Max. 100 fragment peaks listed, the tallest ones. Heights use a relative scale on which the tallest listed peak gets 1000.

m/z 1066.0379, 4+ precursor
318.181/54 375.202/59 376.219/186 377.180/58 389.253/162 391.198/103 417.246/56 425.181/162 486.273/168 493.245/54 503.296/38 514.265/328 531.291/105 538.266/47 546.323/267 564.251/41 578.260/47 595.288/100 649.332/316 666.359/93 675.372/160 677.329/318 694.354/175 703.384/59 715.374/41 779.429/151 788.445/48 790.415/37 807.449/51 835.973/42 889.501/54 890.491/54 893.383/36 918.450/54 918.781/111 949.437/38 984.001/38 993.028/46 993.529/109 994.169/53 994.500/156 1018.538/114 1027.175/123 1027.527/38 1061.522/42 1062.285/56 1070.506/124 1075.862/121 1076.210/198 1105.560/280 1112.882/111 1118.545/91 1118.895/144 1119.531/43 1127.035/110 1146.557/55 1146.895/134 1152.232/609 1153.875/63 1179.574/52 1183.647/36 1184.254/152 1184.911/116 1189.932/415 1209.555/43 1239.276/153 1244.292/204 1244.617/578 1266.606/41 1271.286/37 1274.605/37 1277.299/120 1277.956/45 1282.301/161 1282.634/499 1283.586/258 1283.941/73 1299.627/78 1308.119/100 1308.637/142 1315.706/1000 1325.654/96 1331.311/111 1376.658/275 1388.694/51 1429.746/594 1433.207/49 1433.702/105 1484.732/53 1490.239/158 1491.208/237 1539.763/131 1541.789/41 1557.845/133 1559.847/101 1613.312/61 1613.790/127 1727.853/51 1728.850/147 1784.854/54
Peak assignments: y12 1315.706; y30+++ 1152.232; y13 1429.746; y32+++ iso1 1244.617; y33+++ iso1 1282.634; y31+++ 1189.932; b5-NH3 514.265; b6-NH3 677.329; y10 1105.560; y24++ 1376.658; y5 546.323; y32+++ 1244.292; y3 376.219; b6 694.354; a4 389.253; int FNY 425.181; y33+++ 1282.301; y6 675.372; y26++ 1490.239; b32+++ 1239.276; y14++ 779.429; b30-NH3++ 1728.850; y14 1557.845; y27++ 1539.763; b28-NH3++ 1613.790; y28+++ 1075.862; y9 1018.538; y34+++ 1331.311; b5 531.291; y25++ iso1 1433.702; int NYI 391.198; y23++ 1308.119; a6 666.359; y29+++ 1118.545; y23-NH3++ 1299.627; y28++ 1613.312; int IFN 375.202; int TQF 377.180; b4 417.246; b31-H2O++ 1784.854; int GIF 318.181; y8 889.501; b8-H2O 890.491; y21++ 1179.574; b7 807.449; y30++ 1727.853; y25++ 1433.207; y7 788.445; int IFNY 538.266; y18++ 993.028; parent-H2O++++ 1061.522; y15++ 835.973; y13++ 715.374; a5 503.296; b7-NH3 790.415
Peptide: VGIFNYITQFVNIHQEEEDENALKNPLSETLEGLTQK
Match probability: 0.99
Order not fixed by the main ion series: V1-I3, Q15-E16, E17-D19, E20-A22, P26-L27, G33-L34, T35-K37

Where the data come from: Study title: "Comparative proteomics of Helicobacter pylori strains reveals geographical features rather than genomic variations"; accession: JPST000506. Conditions of this sample: organism: Helicobacter pylori. The digesting enzyme was trypsin.